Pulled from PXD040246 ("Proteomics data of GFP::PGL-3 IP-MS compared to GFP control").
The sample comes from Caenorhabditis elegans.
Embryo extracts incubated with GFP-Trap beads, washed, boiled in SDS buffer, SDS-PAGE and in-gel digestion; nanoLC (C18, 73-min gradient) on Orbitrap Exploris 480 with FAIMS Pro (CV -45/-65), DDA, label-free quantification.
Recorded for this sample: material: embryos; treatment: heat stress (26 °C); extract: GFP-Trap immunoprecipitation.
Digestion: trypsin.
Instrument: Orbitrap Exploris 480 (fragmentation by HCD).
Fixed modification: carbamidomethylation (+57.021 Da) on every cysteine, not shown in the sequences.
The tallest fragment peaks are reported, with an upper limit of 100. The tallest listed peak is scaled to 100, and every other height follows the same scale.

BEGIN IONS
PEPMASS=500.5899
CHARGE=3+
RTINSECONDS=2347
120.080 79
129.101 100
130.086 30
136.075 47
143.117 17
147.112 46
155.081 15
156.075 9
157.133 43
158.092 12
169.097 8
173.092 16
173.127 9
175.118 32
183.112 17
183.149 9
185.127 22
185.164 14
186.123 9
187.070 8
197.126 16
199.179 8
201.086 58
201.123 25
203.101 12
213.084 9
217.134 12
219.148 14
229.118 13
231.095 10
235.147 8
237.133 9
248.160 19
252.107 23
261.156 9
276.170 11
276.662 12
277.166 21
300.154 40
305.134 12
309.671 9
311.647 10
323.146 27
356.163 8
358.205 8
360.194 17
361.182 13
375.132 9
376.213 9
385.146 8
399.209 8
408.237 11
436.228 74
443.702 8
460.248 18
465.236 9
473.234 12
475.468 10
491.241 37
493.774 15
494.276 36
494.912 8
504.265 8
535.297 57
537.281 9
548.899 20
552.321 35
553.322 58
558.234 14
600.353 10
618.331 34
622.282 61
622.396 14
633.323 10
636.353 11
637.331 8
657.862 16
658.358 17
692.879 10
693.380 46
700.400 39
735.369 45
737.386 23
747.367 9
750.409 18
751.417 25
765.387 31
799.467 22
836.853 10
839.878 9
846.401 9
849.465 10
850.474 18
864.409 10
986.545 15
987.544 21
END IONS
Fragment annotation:
- y1, 147.11
- y2, 248.16
- y3, 376.21
- y4, 491.24
- y5, 622.28
- y5++, 311.65
- y6, 735.37
- y7, 864.41
- b2, 252.11
- b3, 323.15
- b4, 436.23
- b5, 535.30
- b6, 636.35
- b7, 765.39
- y1-H2O, 129.10
- y1-NH3, 130.09
- y3-H2O, 358.21
- y4-H2O, 473.23
- y7-H2O, 846.40
- b3-H2O, 305.13
- b6-H2O, 618.33
- b6-H2O++, 309.67
- b7-H2O, 747.37
- a7, 737.39
- precursor-NH3+++, 494.91
- int. MDQ, 375.13
Peptide call: HNALVTEIMDQTK (confidence 0.99)
Chemical formula: C63H106N18O22S; Calculated mass: 1498.7450 Da; Intensity explained: 36%; Protein: Cullin-2 (cul-2, Q17390); Protein positions: 743-755; Species: Caenorhabditis elegans; Neutral mass: 1498.748 Da; Order not fixed by the main ion series: H1-N2